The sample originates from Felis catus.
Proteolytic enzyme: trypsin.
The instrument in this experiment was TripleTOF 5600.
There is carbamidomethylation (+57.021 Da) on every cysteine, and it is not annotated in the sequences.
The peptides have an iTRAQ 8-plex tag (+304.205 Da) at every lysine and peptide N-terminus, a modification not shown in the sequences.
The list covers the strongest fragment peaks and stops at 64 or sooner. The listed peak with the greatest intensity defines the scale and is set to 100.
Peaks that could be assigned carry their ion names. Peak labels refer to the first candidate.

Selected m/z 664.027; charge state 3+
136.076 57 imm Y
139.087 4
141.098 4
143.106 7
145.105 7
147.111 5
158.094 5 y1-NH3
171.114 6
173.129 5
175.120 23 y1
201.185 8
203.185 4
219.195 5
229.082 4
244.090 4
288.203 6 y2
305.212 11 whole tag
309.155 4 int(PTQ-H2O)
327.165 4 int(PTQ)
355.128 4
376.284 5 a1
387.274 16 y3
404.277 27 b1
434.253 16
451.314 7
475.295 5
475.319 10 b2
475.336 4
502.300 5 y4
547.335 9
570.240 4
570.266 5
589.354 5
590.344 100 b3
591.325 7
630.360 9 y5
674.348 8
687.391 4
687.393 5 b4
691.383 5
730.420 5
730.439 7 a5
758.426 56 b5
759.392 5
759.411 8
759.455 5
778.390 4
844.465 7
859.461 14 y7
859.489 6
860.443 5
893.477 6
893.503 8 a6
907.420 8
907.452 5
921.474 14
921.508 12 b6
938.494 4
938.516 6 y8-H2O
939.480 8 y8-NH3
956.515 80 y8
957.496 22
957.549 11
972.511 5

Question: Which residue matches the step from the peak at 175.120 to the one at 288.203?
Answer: Taking the difference yields 113.083, in agreement with leucine or isoleucine (L/I), residue mass 113.084.

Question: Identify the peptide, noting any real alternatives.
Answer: VADPAYLPTQQDVLR (0.90)

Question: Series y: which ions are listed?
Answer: y1, y2, y3, y4, y5, y7 and y8.